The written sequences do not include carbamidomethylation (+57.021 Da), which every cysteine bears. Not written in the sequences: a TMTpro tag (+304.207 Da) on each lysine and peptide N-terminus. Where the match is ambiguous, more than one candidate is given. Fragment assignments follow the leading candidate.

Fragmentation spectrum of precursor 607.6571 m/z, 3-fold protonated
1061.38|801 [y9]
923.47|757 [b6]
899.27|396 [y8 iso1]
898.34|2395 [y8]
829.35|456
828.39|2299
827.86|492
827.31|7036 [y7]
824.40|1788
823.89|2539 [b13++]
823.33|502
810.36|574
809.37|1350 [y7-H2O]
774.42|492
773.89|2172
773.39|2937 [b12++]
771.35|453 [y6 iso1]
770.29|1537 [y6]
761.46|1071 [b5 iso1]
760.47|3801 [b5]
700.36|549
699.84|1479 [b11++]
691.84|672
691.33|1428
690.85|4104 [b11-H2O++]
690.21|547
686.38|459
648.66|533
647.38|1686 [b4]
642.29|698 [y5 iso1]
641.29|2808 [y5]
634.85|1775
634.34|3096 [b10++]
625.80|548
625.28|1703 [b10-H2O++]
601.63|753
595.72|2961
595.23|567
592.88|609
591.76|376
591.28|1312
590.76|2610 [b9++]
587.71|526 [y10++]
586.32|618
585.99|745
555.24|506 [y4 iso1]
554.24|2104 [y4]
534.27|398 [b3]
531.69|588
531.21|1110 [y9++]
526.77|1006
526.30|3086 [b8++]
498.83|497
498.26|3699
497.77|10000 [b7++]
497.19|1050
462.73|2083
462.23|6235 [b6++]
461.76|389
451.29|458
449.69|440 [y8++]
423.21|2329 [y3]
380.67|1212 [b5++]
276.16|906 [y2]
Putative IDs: {"ASALLYAGESMFTR": 0.99}
Molecular formula: C75[13C]7H130N18[15N]2O24S
Calculated monoisotopic mass: 1819.9463 Da
Cleavages seen: 11 of 13
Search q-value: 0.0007
Precursor neutral mass: 1819.949 Da
Order not fixed by the main ion series: A1-A3

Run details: The sample was sourced from Macaca mulatta. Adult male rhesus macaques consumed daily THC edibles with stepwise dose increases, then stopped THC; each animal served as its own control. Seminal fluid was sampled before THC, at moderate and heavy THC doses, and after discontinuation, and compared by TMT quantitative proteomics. Experimental condition: run type: fraction series; material: seminal fluid; mixed conditions: pre-THC, moderate THC, heavy THC and post-discontinuation samples plus pooled reference. The proteins were cleaved with trypsin. For these measurements the instrument was Orbitrap Fusion. Low-resolution MS/MS; allow 0.5 m/z on fragment masses.